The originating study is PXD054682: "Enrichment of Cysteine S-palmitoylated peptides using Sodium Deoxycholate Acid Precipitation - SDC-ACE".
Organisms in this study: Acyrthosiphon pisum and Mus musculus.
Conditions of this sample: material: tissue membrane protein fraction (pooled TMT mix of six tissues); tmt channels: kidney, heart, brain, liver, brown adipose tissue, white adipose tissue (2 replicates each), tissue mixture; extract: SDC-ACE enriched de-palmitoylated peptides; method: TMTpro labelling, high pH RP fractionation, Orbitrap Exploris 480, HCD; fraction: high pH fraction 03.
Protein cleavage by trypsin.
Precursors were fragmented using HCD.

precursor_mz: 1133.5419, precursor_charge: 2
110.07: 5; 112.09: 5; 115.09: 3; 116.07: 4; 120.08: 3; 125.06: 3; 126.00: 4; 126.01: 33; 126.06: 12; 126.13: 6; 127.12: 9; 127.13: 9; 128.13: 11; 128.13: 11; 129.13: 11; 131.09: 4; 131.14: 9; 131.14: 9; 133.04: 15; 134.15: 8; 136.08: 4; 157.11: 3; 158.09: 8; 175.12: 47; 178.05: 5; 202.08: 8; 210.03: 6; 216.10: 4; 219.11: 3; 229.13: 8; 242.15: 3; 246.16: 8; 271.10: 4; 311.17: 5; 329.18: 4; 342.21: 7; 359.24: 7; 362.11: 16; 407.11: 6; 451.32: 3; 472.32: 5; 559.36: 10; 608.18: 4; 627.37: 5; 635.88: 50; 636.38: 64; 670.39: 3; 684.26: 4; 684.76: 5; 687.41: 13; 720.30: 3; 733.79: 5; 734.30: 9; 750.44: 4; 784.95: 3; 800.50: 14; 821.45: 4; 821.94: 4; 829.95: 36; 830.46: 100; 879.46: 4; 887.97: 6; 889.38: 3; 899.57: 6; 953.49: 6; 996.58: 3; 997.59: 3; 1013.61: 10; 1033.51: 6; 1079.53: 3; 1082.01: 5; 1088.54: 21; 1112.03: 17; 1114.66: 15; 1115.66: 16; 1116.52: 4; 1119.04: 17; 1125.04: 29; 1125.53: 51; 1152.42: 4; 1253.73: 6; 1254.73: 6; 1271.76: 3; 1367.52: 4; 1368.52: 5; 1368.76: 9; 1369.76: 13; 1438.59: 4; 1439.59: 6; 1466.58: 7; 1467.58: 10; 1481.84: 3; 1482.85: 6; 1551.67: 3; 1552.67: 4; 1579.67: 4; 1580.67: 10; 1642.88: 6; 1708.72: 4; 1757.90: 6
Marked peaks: y1 (175.12) | y2 (246.16) | y3 (359.24) | y4 (472.32) | y5 (559.36) | y6 (687.41) | y7 (800.50) | y8 (899.57) | y9 (1013.61) | y10 (1114.66) | y11++ (635.88) | y14++ (829.95) | b2 (202.08) | b3 (362.11) | b5 (608.18) | b9 (1152.42) | b11 (1367.52) | b11++ (684.26) | b12 (1466.58) | b12++ (733.79) | b13 (1579.67) | y1-H2O (157.11) | y1-NH3 (158.09) | y2-NH3 (229.13) | y3-NH3 (342.21) | y6-NH3 (670.39) | y9-NH3 (996.58) | y11-NH3 (1253.73) | y11-NH3++ (627.37) | y12-NH3 (1368.76) | y13-NH3 (1481.84) | y14-NH3++ (821.45) | b15-NH3++ (889.38) | a12 (1438.59) | a13 (1551.67) | int. IQS-H2O (311.17) | int. IQS (329.18) | int. C[Carbamidomethyl]MD (407.11) | immonium R-NH3 (112.09) | immonium C(cam) (133.04) | y11++ isotope (636.38) | b11++ isotope (684.76) | b12++ isotope (734.30) | y14-NH3++ isotope (821.94) | y9-NH3 isotope (997.59) | y10 isotope (1115.66) | y11-NH3 isotope (1254.73) | b11 isotope (1368.52) | y12-NH3 isotope (1369.76) | a12 isotope (1439.59) | b12 isotope (1467.58) | a13 isotope (1552.67)
Match: SNC[Carbamidomethyl]MDC[Carbamidomethyl]LDRTNVIQSLLAR
Conf.: 0.99
Cleavages seen: 14 of 18
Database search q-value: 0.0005
Source protein: Phosphatidylinositol-3-phosphatase SAC1 (Sacm1l, Q9EP69)
Position in protein: 387-405
Precursor neutral mass: 2265.069 Da
Order not fixed by the main ion series: S1-N2, M4-D5, C6-D8